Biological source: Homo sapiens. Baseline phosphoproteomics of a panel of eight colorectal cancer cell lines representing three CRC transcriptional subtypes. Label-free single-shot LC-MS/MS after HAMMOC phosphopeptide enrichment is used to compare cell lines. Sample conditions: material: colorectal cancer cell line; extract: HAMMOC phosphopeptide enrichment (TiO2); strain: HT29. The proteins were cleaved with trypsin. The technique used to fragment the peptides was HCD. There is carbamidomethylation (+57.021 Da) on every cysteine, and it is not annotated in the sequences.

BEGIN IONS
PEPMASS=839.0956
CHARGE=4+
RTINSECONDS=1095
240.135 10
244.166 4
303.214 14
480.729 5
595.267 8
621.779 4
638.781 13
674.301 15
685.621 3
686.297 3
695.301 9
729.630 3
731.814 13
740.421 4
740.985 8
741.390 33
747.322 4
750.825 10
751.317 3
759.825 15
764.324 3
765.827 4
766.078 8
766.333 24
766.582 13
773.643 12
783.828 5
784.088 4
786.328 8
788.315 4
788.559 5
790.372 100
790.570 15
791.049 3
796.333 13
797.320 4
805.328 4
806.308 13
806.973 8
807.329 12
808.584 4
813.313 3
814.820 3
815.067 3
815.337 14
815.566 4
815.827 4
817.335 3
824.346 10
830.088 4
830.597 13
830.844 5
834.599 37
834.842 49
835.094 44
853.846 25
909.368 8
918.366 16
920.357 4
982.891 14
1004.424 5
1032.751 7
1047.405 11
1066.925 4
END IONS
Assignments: 240.135 [b2-H2O], 480.729 [y7++], 595.267 [y10++], 621.779 [b10-H2O++], 638.781 [y11++], 674.301 [y12++], 686.297 [b11-H2O++], 695.301 [b11++], 731.814 [y13++], 750.825 [b12-H2O++], 751.317 [b12-NH3++], 759.825 [b12++], 796.333 [y14++], 815.337 [b13-H2O++], 815.827 [b13-NH3++], 824.346 [b13++], 834.599 [precursor-H2O++++], 834.842 [precursor-NH3++++], 835.094 [precursor-NH3++++ iso1], 853.846 [y15++], 909.368 [y16-H2O++], 918.366 [y16++], 982.891 [y17++], 1032.751 [y26+++], 1047.405 [y18++]
Peptide call: EKEKEKEDDEEEEDEDASGGDQDQEERR
Confidence: probable
Modified residues: none | Chemical formula: C129H201N39O66 | Monoisotopic mass: 3352.3571 Da | Error: -1.1 ppm | Backbone bonds with an ion: 11 of 27 | Observed mass: 3352.353 Da